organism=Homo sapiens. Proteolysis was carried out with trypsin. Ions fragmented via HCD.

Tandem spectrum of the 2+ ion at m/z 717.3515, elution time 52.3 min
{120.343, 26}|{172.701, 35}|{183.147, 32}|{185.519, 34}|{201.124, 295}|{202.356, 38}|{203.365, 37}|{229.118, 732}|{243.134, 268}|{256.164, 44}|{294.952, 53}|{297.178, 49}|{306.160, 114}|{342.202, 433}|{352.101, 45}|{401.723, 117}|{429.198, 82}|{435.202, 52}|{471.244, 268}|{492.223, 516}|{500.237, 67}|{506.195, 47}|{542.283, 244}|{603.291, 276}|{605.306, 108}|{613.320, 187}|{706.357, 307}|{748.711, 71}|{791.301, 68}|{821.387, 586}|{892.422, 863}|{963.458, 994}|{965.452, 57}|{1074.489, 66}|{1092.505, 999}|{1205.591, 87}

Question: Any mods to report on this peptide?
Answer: Yes, it carries deamidation on Q11.

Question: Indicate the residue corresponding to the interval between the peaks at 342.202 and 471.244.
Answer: The interval measures 129.042 and matches glutamate (E), residue mass 129.043.

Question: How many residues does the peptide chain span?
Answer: The peptide has 13 residues.

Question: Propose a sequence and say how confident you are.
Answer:
* DLIEAADTIGQ(deam)MR [near certain, 99%]

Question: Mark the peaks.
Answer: a2 = 201.124, b2 = 229.118, int IE = 243.134, y2 = 306.160, b3 = 342.202, y3 = 435.202, b4 = 471.244, y4 = 492.223, b5 = 542.283, y11^2 = 603.291, y5 = 605.306, b6 = 613.320, y6 = 706.357, y7 = 821.387, y8 = 892.422, y9 = 963.458, y10-18 = 1074.489, y10 = 1092.505, y11 = 1205.591

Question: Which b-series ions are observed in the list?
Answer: b2, b3, b4, b5 and b6.

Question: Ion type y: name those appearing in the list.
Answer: y2, y3, y4, y5, y6, y7, y8, y9, y10 and y11.